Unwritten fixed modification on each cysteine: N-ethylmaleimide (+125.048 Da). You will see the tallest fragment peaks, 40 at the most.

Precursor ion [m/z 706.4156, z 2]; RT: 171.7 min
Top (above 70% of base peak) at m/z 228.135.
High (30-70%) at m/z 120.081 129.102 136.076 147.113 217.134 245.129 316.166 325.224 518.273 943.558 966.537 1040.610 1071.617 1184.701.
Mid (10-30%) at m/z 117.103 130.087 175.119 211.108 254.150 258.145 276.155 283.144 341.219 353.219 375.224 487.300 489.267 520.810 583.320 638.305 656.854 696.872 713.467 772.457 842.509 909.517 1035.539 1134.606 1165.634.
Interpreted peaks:
175.119	y1
211.108	b2-NH3
228.135	b2
341.219	b3
487.300	y4
713.467	y6
842.509	y7
943.558	y8
1071.617	y9
1184.701	y10
Sequence: VQIQTELLNVVR (high, 99%)
Mods: none
Elemental formula: C62H110N18O19
Bond coverage: 7 of 11
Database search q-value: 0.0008
Source protein: Exocyst complex component 4 (Sec8, Q9VNH6)

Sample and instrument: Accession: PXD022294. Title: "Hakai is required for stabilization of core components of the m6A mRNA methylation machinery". Organism(s): Drosophila melanogaster. Sample conditions: strain: S2R+; material: cells; genotype: control knockdown (lacZ dsRNA). Digestion: trypsin. Fragment spectra were generated by HCD and measured on Q Exactive Plus.